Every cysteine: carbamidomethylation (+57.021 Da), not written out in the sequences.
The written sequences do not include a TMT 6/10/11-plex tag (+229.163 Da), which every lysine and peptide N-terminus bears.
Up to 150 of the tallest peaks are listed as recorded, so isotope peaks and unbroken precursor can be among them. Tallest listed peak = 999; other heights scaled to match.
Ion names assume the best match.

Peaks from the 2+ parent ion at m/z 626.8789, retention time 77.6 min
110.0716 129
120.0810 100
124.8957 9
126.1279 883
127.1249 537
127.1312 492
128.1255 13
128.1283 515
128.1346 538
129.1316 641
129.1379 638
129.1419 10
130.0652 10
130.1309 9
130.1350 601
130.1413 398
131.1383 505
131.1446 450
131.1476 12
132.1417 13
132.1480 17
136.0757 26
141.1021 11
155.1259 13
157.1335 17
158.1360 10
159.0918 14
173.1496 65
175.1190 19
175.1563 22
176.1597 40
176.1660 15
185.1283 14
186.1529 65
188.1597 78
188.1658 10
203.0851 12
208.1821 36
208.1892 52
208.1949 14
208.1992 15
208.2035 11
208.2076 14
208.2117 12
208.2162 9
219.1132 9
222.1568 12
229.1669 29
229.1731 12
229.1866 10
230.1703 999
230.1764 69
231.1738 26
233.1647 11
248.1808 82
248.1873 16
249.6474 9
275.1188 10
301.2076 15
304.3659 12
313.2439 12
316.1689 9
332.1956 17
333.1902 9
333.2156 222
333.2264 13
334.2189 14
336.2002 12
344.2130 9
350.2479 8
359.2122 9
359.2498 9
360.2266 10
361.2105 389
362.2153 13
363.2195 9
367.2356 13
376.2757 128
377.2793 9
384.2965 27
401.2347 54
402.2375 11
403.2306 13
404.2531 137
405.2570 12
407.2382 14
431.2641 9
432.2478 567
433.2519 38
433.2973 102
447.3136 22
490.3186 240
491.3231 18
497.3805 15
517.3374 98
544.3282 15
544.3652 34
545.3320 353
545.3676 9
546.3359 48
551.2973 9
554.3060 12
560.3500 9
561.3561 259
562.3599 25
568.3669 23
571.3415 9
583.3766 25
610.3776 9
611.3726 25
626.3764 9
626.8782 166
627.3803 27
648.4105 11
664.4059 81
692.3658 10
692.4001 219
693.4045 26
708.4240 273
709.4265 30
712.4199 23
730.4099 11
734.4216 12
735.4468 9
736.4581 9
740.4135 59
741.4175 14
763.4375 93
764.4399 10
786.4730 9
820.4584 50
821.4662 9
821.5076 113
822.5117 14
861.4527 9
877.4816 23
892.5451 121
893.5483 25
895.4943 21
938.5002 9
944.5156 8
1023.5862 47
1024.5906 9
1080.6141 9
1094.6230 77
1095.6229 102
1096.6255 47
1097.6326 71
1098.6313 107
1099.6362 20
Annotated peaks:
376.2757  y1 +K
433.2973  y2 +G
490.3186  y3 +G
561.3561  y4 +A
708.4240  y5 +F
821.5076  y6 +L
892.5451  y7 +A
361.2105  b1 +M
432.2478  b2 +A
545.3320  b3 +L
692.4001  b4 +F
763.4375  b5 +A
820.4584  b6 +G
877.4816  b7 +G
359.2498  y1-NH3
544.3282  y4-NH3
333.2156  a1
404.2531  a2
517.3374  a3
664.4059  a4
735.4468  a5
626.8782  p^2+
157.1335  int. AL-CO
185.1283  int. AL
219.1132  int. FA
332.1956  int. ALF
403.2306  int. ALFA
120.0810  imm. F
230.1703  intact tag
126.1279  reporter ion
127.1249  reporter ion
127.1312  reporter ion
128.1255  reporter ion
128.1283  reporter ion
128.1346  reporter ion
129.1316  reporter ion
129.1379  reporter ion
129.1419  reporter ion
130.1309  reporter ion
130.1350  reporter ion
130.1413  reporter ion
131.1383  reporter ion
131.1446  reporter ion
131.1476  reporter ion
132.1417  reporter ion M+1
132.1480  reporter ion M+1
231.1738  intact tag M+1
334.2189  a1 M+1
362.2153  b1 M+1
377.2793  y1 M+1
405.2570  a2 M+1
433.2519  b2 M+1
491.3231  y3 M+1
546.3359  b3 M+1
562.3599  y4 M+1
627.3803  p^2+ M+1
693.4045  b4 M+1
709.4265  y5 M+1
764.4399  b5 M+1
821.4662  b6 M+1
822.5117  y6 M+1
893.5483  y7 M+1
Top candidate: MALFAGGK, very high
Modified residues: only the fixed ones | Elemental formula: C52[13C]8H99N11[15N]2O13S | Calculated mass: 1251.7415 Da | Error: +1.4 ppm | Share of listed intensity explained: 84% | Bonds covered: 7 of 7 | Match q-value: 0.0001 | Precursor neutral mass: 1251.743 Da

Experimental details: The biological material was derived from Homo sapiens. The sample: run type: fraction series; material: cells; fraction: 8. Proteins were digested with trypsin. Spectra were recorded on Q Exactive HF using HCD fragmentation.